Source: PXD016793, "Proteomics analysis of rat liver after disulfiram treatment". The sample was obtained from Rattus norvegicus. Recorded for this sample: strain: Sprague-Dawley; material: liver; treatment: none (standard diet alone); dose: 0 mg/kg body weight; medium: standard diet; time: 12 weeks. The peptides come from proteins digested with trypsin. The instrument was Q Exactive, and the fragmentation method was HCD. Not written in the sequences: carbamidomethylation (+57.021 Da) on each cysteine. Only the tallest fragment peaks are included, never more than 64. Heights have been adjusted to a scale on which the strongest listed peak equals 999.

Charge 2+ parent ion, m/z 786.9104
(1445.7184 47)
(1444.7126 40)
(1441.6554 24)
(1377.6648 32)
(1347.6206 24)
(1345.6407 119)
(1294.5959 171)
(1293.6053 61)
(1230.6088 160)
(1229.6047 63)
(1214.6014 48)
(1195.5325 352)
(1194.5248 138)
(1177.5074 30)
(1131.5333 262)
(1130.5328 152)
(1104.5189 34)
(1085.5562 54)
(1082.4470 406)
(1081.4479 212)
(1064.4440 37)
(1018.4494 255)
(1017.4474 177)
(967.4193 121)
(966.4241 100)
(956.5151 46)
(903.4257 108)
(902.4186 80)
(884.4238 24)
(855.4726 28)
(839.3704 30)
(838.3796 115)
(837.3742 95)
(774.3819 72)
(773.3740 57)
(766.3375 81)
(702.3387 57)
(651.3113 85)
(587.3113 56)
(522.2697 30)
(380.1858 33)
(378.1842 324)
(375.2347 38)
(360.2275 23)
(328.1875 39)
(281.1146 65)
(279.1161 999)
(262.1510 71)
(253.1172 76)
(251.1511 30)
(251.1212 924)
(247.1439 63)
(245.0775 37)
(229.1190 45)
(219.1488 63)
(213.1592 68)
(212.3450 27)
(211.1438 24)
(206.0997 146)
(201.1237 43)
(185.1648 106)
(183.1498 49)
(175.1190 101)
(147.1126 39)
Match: KVMEETFSYLLGR
Certainty: 90%
Not ruled out: none
Chemical formula: C71H113N17O21S
Calculated mass: 1571.8018 Da
Share of listed intensity explained: 7%
Bond coverage: 7 of 12
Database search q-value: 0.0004
Source protein: Arginase-1 (Arg1, P07824)
Organism: Rattus norvegicus
Precursor neutral mass: 1571.806 Da
Explained peaks: 175.12 (y1+) | 211.14 (b2-NH3+) | 855.47 (y7+) | 956.52 (y8+) | 1085.56 (y9+) | 1214.60 (y10+) | 1345.64 (y11+) | 1444.71 (y12+) | 1445.72 (y12+ isotope)